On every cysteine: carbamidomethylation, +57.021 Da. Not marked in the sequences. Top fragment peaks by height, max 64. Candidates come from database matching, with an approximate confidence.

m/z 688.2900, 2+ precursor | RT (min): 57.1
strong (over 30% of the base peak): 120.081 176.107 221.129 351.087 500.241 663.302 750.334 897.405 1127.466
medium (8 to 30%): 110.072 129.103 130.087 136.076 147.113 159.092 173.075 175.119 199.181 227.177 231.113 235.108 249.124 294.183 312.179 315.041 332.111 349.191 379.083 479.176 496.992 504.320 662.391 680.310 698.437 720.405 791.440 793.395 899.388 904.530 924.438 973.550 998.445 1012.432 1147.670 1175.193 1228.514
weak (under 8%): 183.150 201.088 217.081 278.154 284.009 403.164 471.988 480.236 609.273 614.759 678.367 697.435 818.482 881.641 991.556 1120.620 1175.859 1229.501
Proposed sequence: FTDDFSYGMHR
Estimated confidence: near certain
Modifications: none | Calculated monoisotopic mass: 1374.5663 Da | Mass error: -0.6 ppm | Share of listed intensity explained: 48% | Bonds covered: 9 of 10 | Source protein: Methionine-R-sulfoxide reductase B3 (MSRB3, Q8IXL7) | Protein positions: 120-130 | Taxon: Homo sapiens | Order not fixed by the main ion series: G8-M9
Ion assignments:
- y1, 175.12
- y2, 312.18
- y4, 500.24
- y5, 663.30
- y6, 750.33
- y7, 897.41
- y8, 1012.43
- y9, 1127.47
- y10, 1228.51
- y10^2+, 614.76
- b2, 249.12
- b4, 479.18
- b2-H2O, 231.11
- a2, 221.13
- int TD, 217.08
- int FS, 235.11
- int TDD, 332.11
- imm H, 110.07
- imm F, 120.08
- imm Y, 136.08

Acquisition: The sample material stems from Homo sapiens. Ions fragmented via HCD.